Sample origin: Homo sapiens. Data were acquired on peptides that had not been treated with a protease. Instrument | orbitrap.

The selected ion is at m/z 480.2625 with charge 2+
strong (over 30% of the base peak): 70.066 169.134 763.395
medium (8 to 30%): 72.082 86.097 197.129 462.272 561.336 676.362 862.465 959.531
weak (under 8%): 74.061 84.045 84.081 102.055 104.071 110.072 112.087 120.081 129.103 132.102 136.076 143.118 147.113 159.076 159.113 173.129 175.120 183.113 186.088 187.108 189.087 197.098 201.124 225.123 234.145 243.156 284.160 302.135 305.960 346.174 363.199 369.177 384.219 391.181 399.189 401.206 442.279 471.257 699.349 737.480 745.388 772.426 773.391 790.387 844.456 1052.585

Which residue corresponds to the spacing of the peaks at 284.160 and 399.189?
Subtraction gives 115.029, which matches the residue mass of aspartate (D) (115.027).

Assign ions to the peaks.
175.12 -> y1 | 363.20 -> y3 | 462.27 -> y4 | 561.34 -> y5 | 676.36 -> y6 | 763.40 -> y7 | 862.47 -> y8 | 197.13 -> b2 | 284.16 -> b3 | 399.19 -> b4 | 346.17 -> y3-17 | 745.39 -> y7-18 | 844.46 -> y8-18 | 169.13 -> a2 | 471.26 -> prec-18^2 | 159.11 -> int VS-28 | 187.11 -> int VS | 189.09 -> int ST | 302.14 -> int VSD | 401.21 -> int VSDV | 70.07 -> imm P | 72.08 -> imm V | 74.06 -> imm T | 112.09 -> imm R-17

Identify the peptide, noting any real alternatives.
PVSDVVSTR
Confidence: high

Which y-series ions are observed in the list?
y1, y3, y4, y5, y6, y7 and y8.